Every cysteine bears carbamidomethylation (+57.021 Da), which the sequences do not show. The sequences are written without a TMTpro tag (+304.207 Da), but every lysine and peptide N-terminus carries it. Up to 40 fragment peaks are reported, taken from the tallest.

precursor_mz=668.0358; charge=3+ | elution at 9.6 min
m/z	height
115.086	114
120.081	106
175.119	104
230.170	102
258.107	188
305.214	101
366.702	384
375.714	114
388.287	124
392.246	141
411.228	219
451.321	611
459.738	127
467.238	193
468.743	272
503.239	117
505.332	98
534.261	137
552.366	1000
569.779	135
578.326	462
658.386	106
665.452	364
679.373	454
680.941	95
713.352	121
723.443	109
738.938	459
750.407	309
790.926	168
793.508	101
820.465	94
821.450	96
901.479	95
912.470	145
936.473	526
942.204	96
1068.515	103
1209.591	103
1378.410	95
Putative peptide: SWTAADMAAQITK
Confidence: very high, 99%
Modified residues: only the fixed ones | Theoretical neutral mass: 2001.0850 Da | Explained intensity: 52% | Cleavages seen: 10 of 12 | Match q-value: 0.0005 | Measured neutral mass: 2001.086 Da
Annotated peaks: 451.321 y1+ +K, 552.366 y2+ +T, 665.452 y3+ +I, 793.508 y4+ +Q, 392.246 b1+ +S, 578.326 b2+ +W, 679.373 b3+ +T, 750.407 b4+ +A, 821.450 b5+ +A, 936.473 b6+ +D, 1209.591 b9+ +MAA, 258.107 int(AAD), 305.214 cleaved tag

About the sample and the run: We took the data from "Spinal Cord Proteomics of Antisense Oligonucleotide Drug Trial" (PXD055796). The sample derives from Homo sapiens. The sample: run type: fraction series; material: spinal cord tissue; extract: high-pH reversed-phase peptide fraction; fraction: 06. Proteolysis was carried out with trypsin. Recorded with HCD fragmentation (instrument: Orbitrap Astral).